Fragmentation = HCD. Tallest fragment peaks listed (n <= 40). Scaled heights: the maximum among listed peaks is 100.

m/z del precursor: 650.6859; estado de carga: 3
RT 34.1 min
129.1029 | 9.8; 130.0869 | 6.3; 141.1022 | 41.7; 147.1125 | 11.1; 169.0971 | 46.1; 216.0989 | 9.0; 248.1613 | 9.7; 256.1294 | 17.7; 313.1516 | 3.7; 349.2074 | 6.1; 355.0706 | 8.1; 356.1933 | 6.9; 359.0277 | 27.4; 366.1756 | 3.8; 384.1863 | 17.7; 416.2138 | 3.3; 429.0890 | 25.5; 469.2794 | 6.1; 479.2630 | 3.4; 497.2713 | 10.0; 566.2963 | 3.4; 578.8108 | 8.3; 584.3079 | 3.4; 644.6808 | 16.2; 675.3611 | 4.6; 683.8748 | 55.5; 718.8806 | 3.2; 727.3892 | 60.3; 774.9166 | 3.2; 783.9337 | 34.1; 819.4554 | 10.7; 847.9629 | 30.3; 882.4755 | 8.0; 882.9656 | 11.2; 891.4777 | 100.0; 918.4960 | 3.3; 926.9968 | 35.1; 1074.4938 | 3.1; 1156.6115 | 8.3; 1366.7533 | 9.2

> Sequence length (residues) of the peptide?
Peptide length = 20 residues.

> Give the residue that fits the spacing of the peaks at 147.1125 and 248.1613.
Here the gap is 101.0488, a match for threonine (T) with its residue mass of 101.0477.

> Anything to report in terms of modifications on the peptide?
Modifications to report: none.

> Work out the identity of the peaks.
- 147.1125: y1
- 248.1613: y2
- 349.2074: y3
- 1156.6115: y11
- 578.8108: y11++
- 1366.7533: y13
- 683.8748: y13++
- 727.3892: y14++
- 783.9337: y15++
- 819.4554: y16++
- 847.9629: y17++
- 926.9968: y19++
- 169.0971: b2
- 256.1294: b3
- 313.1516: b4
- 384.1863: b5
- 497.2713: b6
- 584.3079: b7
- 891.4777: b10
- 129.1029: y1-H2O
- 130.0869: y1-NH3
- 675.3611: y13-NH3++
- 718.8806: y14-NH3++
- 774.9166: y15-H2O++
- 882.4755: y18-H2O++
- 882.9656: y18-NH3++
- 918.4960: y19-NH3++
- 366.1756: b5-H2O
- 479.2630: b6-H2O
- 566.2963: b7-H2O
- 141.1022: a2
- 356.1933: a5
- 469.2794: a6
- 644.6808: precursor-H2O+++
- 216.0989: int. NT

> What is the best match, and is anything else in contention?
{"PASGALSPLPRPNGTANTTK": "99%"}